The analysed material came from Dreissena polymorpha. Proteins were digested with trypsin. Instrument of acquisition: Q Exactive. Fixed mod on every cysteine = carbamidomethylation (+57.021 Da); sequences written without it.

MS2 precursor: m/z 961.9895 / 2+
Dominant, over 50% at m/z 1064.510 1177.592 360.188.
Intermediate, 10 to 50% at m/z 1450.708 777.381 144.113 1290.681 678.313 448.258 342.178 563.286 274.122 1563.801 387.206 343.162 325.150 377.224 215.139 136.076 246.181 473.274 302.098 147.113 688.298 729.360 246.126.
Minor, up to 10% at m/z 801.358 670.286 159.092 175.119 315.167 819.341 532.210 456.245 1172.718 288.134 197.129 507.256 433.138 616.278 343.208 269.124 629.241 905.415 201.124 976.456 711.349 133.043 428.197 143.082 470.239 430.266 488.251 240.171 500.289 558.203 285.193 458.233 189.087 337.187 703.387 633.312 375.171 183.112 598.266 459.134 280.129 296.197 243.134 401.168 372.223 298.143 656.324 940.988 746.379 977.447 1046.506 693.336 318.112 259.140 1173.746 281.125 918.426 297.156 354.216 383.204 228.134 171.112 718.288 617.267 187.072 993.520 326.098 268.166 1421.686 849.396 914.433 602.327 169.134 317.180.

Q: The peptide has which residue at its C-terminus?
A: Lysine [K].

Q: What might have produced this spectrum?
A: TSK[Carbamyl]LCLITWVDDAMVK (0.90)

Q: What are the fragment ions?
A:
y(1)+ 147.113
y(2)+ 246.181
y(3)+ 377.224
y(4)+ 448.258
y(5)+ 563.286
y(6)+ 678.313
y(7)+ 777.381
y(9)+ 1064.510
y(10)+ 1177.592
y(11)+ 1290.681
y(12)+ 1450.708
y(13)+ 1563.801
b(2)+ 189.087
b(3)+ 360.188
b(4)+ 473.274
y(9)-H2O+ 1046.506
b(3)-H2O+ 342.178
b(3)-NH3+ 343.162
b(4)-NH3+ 456.245
b(5)-NH3+ 616.278
b(6)-NH3+ 729.360
int DA 187.072
int IT-H2O 197.129
int IT 215.139
int LC-CO 246.126
int SK[Carbamyl] 259.140
int LC 274.122
int K[Carbamyl]L 285.193
int TW 288.134
int DDA 302.098
int DAM 318.112
int SK[Carbamyl]L-H2O 354.216
int SK[Carbamyl]L 372.223
int LCL 387.206
int VDDA 401.168
int DDAM 433.138
int CLIT 488.251
int LCLI 500.289
Imm-C(cam) 133.043
Imm-W 159.092

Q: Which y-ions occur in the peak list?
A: y1, y2, y3, y4, y5, y6, y7, y9, y10, y11, y12 and y13.